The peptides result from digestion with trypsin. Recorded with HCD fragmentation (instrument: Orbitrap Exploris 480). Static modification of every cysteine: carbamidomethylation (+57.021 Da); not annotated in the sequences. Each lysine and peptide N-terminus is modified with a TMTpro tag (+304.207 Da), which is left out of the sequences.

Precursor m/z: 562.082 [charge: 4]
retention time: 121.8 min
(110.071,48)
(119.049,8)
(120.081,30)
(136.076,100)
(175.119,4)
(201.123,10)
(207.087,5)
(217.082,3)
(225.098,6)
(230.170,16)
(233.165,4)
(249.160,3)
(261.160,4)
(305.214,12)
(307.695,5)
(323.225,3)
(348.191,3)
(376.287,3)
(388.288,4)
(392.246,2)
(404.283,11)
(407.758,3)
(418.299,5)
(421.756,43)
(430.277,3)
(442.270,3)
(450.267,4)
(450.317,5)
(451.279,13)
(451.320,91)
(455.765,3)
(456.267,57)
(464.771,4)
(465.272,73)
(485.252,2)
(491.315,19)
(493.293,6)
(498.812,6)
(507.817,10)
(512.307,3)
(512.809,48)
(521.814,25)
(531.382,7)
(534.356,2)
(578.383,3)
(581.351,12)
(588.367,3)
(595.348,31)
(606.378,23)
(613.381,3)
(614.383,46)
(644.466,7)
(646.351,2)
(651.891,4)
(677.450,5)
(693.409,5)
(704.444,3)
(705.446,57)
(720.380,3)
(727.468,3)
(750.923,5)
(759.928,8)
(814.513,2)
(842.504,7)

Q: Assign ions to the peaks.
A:
  451.320 y1
  614.383 y2
  307.695 y2++
  727.468 y3
  392.246 b1
  493.293 b2
  606.378 b3
  705.446 b4
  842.504 b5
  421.756 b5++
  465.272 b6++
  521.814 b7++
  595.348 b8++
  651.891 b9++
  759.928 b11++
  588.367 b3-H2O
  456.267 b6-H2O++
  512.809 b7-H2O++
  693.409 b10-H2O++
  750.923 b11-H2O++
  578.383 a3
  677.450 a4
  814.513 a5
  201.123 int(SL)
  207.087 int(HS-H2O)
  217.082 int(TD)
  225.098 int(HS)
  233.165 int(LF-CO)
  261.160 int(LF)
  348.191 int(SLF)
  485.252 int(HSLF)
  110.071 H immonium
  120.081 F immonium
  136.076 Y immonium
  305.214 whole tag

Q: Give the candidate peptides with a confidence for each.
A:
1. STLVHSLFLTDLYK (0.98)

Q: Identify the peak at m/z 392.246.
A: What appears at m/z 392.246 is b1, namely the first residue (S), charge 1+.

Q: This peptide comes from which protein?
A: Septin-5 (SEPTIN5, Q99719), residues 58 to 71.

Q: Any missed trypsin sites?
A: It has none.